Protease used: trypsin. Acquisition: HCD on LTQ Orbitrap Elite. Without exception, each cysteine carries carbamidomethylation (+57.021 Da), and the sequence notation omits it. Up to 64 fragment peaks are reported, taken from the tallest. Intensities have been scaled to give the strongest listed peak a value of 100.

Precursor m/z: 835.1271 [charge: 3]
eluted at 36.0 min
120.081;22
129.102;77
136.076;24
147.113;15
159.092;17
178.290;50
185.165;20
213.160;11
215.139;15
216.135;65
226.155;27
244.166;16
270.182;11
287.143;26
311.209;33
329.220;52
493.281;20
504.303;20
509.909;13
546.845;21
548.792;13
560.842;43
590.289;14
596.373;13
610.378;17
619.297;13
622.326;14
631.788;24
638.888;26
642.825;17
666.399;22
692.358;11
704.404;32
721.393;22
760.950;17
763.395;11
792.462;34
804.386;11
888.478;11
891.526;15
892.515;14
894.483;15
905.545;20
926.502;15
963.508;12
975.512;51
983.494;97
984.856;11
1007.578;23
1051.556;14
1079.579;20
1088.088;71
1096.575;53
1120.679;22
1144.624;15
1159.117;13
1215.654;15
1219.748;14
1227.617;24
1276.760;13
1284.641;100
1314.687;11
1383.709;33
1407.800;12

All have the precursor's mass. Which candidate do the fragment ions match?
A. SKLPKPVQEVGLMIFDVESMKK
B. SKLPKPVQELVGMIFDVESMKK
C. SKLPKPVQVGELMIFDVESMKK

SKLPKPVQELVGMIFDVESMKK, labeled B.

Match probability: 99%
Assigned peaks:
| m/z | ion |
|---|---|
| 1284.64 | y_11 |
| 983.49 | y_8 |
| 129.10 | y_1-18 |
| 1088.09 | y_19^2 |
| 216.14 | b_2 |
| 1096.58 | y_9 |
| 329.22 | b_3 |
| 975.51 | y_17^2 |
| 560.84 | b_10^2 |
| 311.21 | b_3-18 |
| 1383.71 | y_12 |
| 704.40 | b_13^2 |
| 226.16 | int. PK |
| 638.89 | b_12^2 |
| 1227.62 | y_10 |
| 1120.68 | b_10 |
| 120.08 | imm(F) |
| 721.39 | y_6 |
| 493.28 | y_4 |
| 504.30 | b_9^2 |
| 185.17 | int. LV-28 |
| 1079.58 | y_19-17^2 |
| 760.95 | b_14^2 |
| 642.83 | y_11^2 |
| 610.38 | b_11^2 |
| 147.11 | y_1 |
| 1144.62 | y_20^2 |
| 622.33 | y_5 |
| 1219.75 | b_11 |
| 1276.76 | b_12 |
| 548.79 | y_9^2 |
| 1407.80 | b_13 |
| 213.16 | int. LV |
| 270.18 | int. LVG |
| 692.36 | y_12^2 |